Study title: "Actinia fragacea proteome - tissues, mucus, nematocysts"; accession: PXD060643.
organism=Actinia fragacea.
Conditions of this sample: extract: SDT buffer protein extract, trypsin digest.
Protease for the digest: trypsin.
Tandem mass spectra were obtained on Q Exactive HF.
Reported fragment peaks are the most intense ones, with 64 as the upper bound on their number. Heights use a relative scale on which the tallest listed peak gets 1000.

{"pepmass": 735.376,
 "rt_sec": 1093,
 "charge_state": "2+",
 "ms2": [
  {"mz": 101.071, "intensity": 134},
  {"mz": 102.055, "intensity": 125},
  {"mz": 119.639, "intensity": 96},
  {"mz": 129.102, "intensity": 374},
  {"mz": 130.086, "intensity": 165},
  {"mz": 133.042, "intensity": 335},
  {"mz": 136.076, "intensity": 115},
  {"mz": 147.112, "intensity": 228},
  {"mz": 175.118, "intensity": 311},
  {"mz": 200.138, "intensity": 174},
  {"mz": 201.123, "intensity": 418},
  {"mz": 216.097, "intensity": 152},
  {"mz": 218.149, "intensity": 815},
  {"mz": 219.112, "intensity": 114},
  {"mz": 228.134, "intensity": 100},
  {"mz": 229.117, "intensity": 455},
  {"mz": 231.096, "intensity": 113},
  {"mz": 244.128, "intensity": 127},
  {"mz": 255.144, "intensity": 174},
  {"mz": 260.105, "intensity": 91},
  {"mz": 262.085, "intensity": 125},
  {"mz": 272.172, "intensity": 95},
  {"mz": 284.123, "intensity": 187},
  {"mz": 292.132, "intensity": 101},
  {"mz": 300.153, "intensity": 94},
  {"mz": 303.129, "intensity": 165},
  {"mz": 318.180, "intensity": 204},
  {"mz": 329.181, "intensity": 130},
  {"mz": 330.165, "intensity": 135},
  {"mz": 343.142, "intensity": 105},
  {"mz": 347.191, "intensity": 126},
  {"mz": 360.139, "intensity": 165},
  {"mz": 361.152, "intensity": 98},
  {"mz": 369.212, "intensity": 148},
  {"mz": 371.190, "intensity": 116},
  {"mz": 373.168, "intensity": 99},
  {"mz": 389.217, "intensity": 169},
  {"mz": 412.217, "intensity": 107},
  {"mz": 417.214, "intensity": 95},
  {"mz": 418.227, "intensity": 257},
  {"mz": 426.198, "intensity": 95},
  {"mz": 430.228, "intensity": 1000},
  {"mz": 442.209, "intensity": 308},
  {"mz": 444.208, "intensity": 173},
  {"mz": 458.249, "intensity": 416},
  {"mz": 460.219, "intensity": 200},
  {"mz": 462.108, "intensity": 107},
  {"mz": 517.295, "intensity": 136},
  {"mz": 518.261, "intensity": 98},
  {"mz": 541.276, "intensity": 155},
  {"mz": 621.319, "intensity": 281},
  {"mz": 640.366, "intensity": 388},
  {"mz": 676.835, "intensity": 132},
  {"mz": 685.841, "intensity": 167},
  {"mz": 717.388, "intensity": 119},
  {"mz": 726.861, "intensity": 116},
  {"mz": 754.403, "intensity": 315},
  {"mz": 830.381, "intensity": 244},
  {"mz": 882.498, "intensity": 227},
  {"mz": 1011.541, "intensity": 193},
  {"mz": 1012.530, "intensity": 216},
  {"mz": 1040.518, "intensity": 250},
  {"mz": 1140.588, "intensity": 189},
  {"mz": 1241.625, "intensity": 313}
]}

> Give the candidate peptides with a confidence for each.
VETEEKNPLPDAK (99%)

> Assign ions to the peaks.
102.055 (immonium E), 129.102 (y1-H2O), 130.086 (y1-NH3), 147.112 (y1), 200.138 (y2-H2O), 201.123 (a2), 218.149 (y2), 229.117 (b2), 231.096 (internal ET), 284.123 (internal PDA), 330.165 (b3), 360.139 (internal ETE), 412.217 (y4-H2O), 430.228 (y4), 621.319 (y11²⁺), 640.366 (y6), 676.835 (y12-H2O²⁺), 685.841 (y12²⁺), 726.861 (p-NH3²⁺), 754.403 (y7), 830.381 (b7), 882.498 (y8), 1011.541 (y9), 1012.530 (a9), 1040.518 (b9), 1140.588 (y10), 1241.625 (y11)

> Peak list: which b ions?
b2, b3, b7 and b9.

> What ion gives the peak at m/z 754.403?
mz=754.403; ion=y7; description=the last 7 residues (NPLPDAK), charge 1+

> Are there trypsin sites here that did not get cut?
1 missed, following K6.

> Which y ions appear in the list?
y1, y2, y4, y6, y7, y8, y9, y10, y11 and y12.